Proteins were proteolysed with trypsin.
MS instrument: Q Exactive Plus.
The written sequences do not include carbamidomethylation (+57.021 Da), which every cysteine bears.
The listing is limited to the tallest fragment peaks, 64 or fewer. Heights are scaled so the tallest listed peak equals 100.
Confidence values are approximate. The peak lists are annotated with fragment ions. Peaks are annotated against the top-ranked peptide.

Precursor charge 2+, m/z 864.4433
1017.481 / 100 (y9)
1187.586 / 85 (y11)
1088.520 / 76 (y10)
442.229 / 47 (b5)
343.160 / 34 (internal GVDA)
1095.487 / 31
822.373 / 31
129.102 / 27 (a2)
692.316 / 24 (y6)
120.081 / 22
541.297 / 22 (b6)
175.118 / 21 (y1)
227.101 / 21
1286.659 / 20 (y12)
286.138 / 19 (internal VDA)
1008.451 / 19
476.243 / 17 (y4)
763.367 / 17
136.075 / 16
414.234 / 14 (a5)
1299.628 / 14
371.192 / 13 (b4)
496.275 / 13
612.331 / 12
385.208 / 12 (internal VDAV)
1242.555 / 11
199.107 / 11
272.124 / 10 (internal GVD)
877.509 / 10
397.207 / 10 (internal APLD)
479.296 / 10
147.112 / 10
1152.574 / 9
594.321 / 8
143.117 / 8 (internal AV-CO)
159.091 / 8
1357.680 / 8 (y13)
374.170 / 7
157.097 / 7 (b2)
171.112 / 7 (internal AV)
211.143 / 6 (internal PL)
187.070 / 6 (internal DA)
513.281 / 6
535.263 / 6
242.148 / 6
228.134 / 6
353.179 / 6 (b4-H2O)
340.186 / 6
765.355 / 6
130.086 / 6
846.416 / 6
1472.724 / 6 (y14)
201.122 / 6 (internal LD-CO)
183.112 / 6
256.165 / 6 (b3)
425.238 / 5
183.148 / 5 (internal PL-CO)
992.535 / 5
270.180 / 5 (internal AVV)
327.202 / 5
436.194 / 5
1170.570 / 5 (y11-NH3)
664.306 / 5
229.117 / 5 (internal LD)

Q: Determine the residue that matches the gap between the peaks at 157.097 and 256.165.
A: gap=99.068; residue=valine (V); residue mass=99.068

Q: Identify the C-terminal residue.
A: R, that is, arginine.

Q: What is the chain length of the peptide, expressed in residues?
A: The peptide has 17 residues.

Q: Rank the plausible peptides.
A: VGVDAVVAPLDTDETAR (99%)

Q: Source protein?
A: Uncharacterized protein (PTTT1_LOCUS39432, A0A8J9X589), residues 142 to 158.

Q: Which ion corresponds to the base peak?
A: The peak at m/z 1017.481 is the ion y9, which here means the last 9 residues (PLDTDETAR), charge 1+.

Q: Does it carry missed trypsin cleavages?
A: The peptide contains none.